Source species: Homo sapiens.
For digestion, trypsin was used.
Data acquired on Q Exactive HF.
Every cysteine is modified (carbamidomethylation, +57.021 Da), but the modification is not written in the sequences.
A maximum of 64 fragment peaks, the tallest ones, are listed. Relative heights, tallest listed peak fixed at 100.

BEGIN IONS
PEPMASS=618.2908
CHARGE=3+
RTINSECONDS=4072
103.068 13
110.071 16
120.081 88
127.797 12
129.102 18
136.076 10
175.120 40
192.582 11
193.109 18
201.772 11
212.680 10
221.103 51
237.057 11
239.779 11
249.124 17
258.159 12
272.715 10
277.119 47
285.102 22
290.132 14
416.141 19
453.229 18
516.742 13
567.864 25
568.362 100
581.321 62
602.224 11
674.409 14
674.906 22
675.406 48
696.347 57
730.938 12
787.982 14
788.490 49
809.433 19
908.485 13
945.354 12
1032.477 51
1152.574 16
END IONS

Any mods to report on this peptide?
Yes - oxidation on M1.

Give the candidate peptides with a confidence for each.
M[Oxidation]HMWVEDVLDKFMR
Match confidence: very high

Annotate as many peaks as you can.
{"Imm-H": 110.071, "Imm-F": 120.081, "y1": 175.120, "b2-CH4SO": 221.103, "b2": 285.102, "b3": 416.141, "y3": 453.229, "y4": 581.321, "b4": 602.224, "y5": 696.347, "y6": 809.433, "y7": 908.485, "b7": 945.354, "y9": 1152.574}

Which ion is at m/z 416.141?
m/z 416.141 is identified as b3, representing the first 3 residues (MHM), charge 1+.

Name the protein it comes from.
Prenylcysteine oxidase 1 (PCYOX1, Q9UHG3), residues 152 to 165.

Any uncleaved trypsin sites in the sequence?
n = 1; after K11.

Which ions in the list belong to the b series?
b2, b3, b4 and b7.